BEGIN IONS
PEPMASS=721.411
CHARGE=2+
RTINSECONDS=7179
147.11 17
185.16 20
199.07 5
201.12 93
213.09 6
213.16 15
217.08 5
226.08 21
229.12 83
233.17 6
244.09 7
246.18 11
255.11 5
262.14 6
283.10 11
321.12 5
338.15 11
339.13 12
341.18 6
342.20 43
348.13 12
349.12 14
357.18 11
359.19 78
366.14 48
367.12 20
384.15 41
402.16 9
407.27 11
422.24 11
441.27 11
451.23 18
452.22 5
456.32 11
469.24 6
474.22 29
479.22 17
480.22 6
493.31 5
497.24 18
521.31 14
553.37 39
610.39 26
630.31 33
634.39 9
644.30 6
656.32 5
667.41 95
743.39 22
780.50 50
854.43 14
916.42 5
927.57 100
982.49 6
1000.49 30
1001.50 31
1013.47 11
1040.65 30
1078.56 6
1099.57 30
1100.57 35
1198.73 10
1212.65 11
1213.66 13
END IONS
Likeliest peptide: ENGTIFLGGPPLVK (90%)
Mods: none | Elemental formula: C67H108N16O19 | Bond coverage: 10 of 13 | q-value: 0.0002 | Neutral mass: 1440.807 Da
Ion assignments: y1 (147.11); b2-H2O (226.08); b2 (244.09); y2 (246.18); b3-H2O (283.10); b4-H2O (384.15); b4 (402.16); internal PPLV (407.27); y4 (456.32); b5-H2O (497.24); y5 (553.37); y6 (610.39); b6-H2O (644.30); y7 (667.41); y8 (780.50); y9 (927.57); y10 (1040.65); y12 (1198.73)
Likely interfering peptide: DIIVEQLGVDPDK, 2+, precursor 720.88. Ions: b2 (229.12); y2 (262.14); b3 (342.20); y3 (359.19); b4 (441.27); y4 (474.22); y6 (630.31); y7 (743.39); y9 (1000.49); y10 (1099.57); y11 (1212.65)

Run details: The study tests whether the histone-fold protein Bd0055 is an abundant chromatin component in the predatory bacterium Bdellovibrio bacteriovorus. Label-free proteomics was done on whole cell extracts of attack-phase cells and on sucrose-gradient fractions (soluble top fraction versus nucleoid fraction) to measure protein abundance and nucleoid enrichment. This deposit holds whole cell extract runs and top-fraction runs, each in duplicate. Recorded for this sample: organism: Bdellovibrio bacteriovorus; material: cells; extract: whole cell extract; method: Q Exactive, HCD, 120 min gradient. Protease: trypsin. The technique used to fragment the peptides was HCD.